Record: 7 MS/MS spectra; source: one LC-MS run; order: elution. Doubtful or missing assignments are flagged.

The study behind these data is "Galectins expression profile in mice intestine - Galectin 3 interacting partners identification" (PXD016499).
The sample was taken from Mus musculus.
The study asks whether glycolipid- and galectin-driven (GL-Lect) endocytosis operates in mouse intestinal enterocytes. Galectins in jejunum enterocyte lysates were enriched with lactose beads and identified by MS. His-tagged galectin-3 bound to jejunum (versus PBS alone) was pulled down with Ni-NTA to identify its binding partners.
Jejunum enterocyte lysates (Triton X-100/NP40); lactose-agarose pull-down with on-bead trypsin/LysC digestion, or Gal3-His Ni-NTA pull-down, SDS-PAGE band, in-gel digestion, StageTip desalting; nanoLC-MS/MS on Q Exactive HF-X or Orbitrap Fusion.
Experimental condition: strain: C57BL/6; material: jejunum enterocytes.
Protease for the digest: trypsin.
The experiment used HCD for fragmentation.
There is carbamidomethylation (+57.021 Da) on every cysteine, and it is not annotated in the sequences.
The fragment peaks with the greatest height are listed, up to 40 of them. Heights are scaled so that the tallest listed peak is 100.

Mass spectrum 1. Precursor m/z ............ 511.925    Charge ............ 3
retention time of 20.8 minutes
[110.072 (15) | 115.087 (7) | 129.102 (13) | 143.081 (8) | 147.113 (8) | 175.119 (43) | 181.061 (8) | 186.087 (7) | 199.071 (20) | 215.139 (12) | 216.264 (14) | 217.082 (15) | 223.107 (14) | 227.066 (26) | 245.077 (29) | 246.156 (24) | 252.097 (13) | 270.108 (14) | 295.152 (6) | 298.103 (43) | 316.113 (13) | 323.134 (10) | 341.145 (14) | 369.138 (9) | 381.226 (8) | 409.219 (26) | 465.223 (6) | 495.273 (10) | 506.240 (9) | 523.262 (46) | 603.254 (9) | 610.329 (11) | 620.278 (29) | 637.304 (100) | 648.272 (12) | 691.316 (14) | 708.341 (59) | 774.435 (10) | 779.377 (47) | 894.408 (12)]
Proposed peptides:
1) AHAGQVTCVAASPHK 0.90
Monoisotopic mass: 1532.7518 Da
Measured neutral mass: 1532.753 Da
Peak labels: Imm-H = 110.072, y1-H2O = 129.102, y1 = 147.113, y3 = 381.226, b5 = 465.223, p-NH3^3+ = 506.240, y6 = 610.329
Another precursor seems to contribute: EDAANNYAR, 2+, precursor 512.23. Ions: y1 = 175.119, b2 = 245.077, y2 = 246.156, b3 = 316.113, y3 = 409.219, y4 = 523.262, y5 = 637.304, y6 = 708.341, y7 = 779.377, y8 = 894.408

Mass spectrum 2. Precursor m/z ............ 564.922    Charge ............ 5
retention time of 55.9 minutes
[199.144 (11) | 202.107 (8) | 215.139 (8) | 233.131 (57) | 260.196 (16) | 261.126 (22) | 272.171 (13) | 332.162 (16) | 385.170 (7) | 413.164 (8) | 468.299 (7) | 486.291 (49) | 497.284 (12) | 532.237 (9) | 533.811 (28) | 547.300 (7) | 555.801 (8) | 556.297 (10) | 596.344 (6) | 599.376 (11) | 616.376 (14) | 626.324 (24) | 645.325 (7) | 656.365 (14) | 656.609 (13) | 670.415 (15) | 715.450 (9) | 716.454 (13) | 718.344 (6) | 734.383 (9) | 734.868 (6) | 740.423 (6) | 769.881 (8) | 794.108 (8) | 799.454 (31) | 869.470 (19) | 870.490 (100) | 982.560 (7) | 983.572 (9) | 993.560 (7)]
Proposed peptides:
1) VVLEKEVHEQLLQLHSTQLQLHAK 0.60
2) something unlisted 0.40
Measured neutral mass: 2819.574 Da
Peak labels: b2 = 199.144, y4 = 468.299, y5 = 596.344, y20^3+ = 794.108, y15-H2O^2+ = 870.490
Another precursor seems to contribute: M(ox)IAEAIPELK, 2+, precursor 565.81. Ions: y2 = 260.196, b2 = 261.126, b3 = 332.162, y4 = 486.291, y5 = 599.376, b6 = 645.325, y6 = 670.415, y7 = 799.454, y9 = 983.572

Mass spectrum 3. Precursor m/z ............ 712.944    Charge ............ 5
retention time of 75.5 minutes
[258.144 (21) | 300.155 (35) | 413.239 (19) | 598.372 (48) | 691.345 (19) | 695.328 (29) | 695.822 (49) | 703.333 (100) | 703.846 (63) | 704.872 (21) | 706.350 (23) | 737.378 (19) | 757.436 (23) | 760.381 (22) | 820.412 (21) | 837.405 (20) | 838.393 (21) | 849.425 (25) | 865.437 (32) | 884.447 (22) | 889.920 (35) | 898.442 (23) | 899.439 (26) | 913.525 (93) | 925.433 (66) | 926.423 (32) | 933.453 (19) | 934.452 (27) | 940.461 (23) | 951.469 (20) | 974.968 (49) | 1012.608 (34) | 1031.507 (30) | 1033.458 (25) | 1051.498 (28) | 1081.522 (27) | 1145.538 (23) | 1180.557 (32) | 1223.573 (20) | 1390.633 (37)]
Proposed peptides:
1) DVMQNHLLQM(ox)LCLVAMEKPATTGSDDVRDEK 0.60
2) something unlisted 0.40
Measured neutral mass: 3559.684 Da
Peak labels: y2-H2O = 258.144, y13^2+ = 695.822, b7 = 838.393, y16^2+ = 889.920, y17^2+ = 925.433, b8-H2O = 933.453, b8-NH3 = 934.452, b8 = 951.469, y18^2+ = 974.968, y19^2+ = 1031.507, y13 = 1390.633
Another precursor seems to contribute: IGELVGVLVNHFK, 2+, precursor 712.92. Ions: b3 = 300.155, b4 = 413.239, y6 = 757.436, y8 = 913.525

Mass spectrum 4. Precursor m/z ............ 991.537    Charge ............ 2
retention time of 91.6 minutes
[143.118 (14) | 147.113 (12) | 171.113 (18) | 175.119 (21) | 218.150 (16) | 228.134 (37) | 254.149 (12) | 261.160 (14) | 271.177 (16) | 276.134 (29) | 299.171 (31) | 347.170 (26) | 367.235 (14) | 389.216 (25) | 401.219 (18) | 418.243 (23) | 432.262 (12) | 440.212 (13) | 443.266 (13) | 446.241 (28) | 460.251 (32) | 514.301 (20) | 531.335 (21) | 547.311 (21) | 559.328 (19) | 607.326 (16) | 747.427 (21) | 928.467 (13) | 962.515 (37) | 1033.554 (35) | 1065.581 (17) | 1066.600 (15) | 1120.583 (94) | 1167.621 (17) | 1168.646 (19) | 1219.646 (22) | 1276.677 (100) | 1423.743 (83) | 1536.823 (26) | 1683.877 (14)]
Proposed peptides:
1) AVGAFLFGVSASQSLTDIAK 0.99
Monoisotopic mass: 1981.0520 Da
Measured neutral mass: 1981.059 Da
Peak labels: a2 = 143.118, y1 = 147.113, b2 = 171.113, y2 = 218.150, b3 = 228.134, internal FL = 261.160, a4 = 271.177, internal GAF = 276.134, b4 = 299.171, internal GAFL = 389.216, a5 = 418.243, b5 = 446.241, y5 = 547.311, b6 = 559.328, y7 = 747.427, y9 = 962.515, y10 = 1033.554, y11 = 1120.583, y12 = 1219.646, y13 = 1276.677, y14 = 1423.743, b16 = 1536.823, y16 = 1683.877

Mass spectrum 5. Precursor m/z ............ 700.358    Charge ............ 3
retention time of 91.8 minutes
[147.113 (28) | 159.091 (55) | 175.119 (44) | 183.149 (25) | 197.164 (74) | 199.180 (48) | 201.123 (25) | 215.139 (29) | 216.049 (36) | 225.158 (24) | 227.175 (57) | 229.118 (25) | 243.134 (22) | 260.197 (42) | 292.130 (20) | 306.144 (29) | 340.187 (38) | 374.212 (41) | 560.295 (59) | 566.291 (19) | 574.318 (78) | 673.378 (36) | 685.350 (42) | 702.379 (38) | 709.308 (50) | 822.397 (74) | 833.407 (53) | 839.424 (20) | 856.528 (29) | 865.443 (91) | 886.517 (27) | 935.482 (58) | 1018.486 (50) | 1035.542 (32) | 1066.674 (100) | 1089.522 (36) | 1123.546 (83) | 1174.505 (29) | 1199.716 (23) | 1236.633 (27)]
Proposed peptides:
1) GLGNGLALWQAGQCLWAQR 0.90
Monoisotopic mass: 2098.0531 Da
Measured neutral mass: 2098.052 Da
Peak labels: Imm-W = 159.091, y1 = 175.119, y3 = 374.212, y4 = 560.295, b7-NH3 = 566.291, y5 = 673.378, y6 = 833.407, y8 = 1018.486, y9 = 1089.522
Another precursor seems to contribute: IDLDHDLIMGIYQGAADLK, 3+, precursor 701.03. Ions: y1 = 147.113, b2 = 229.118, y2 = 260.197, y6 = 574.318, y7 = 702.379, b7 = 822.397, y8 = 865.443, b8 = 935.482, y10 = 1035.542, b10 = 1123.546, b11 = 1236.633

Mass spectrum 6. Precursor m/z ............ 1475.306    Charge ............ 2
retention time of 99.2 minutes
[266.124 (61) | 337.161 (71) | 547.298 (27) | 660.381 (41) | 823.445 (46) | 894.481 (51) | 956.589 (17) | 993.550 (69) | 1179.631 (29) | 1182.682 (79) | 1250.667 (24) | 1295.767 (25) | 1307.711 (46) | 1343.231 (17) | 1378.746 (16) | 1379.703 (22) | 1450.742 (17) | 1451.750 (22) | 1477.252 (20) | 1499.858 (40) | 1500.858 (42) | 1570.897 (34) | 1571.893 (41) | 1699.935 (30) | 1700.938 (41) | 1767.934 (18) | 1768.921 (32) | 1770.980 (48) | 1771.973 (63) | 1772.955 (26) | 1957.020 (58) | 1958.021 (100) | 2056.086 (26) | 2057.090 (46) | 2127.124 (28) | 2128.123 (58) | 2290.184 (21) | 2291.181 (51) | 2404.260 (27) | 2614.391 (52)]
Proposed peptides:
1) GHAAPILYAVWAEAGFLPEAELLNLRK 0.99
Monoisotopic mass: 2948.5912 Da
Measured neutral mass: 2948.597 Da
Peak labels: b3 = 266.124, b4 = 337.161, b6 = 547.298, b7 = 660.381, b8 = 823.445, b9 = 894.481, y8 = 956.589, b10 = 993.550, b11 = 1179.631, y10 = 1182.682, b12 = 1250.667, y11 = 1295.767, b13 = 1379.703, b14 = 1450.742, b14 isotope = 1451.750, y13 = 1499.858, y13 isotope = 1500.858, y14 = 1570.897, y14 isotope = 1571.893, y15 = 1699.935, y15 isotope = 1700.938, b17 = 1767.934, y16 = 1770.980, y16 isotope = 1771.973

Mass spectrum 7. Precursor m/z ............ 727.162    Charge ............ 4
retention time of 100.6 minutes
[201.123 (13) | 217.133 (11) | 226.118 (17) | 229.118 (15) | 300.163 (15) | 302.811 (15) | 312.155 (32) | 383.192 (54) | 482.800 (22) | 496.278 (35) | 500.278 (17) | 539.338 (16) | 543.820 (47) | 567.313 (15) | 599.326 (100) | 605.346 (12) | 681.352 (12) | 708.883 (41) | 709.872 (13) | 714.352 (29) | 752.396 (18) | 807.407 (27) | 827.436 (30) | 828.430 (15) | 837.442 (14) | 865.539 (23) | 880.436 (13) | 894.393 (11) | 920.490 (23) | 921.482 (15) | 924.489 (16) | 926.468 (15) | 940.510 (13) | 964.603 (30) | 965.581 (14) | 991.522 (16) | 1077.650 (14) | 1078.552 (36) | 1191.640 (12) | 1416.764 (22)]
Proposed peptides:
1) GVLRPGTALVLLEAQAATGFIIDPVNNR 0.90
Monoisotopic mass: 2904.6185 Da
Measured neutral mass: 2904.619 Da
Peak labels: y5^2+ = 300.163, internal DPV = 312.155, b10^2+ = 482.800, b11^2+ = 539.338, y5 = 599.326, y6 = 714.352, y7 = 827.436, b9 = 865.539, y8 = 940.510, b10 = 964.603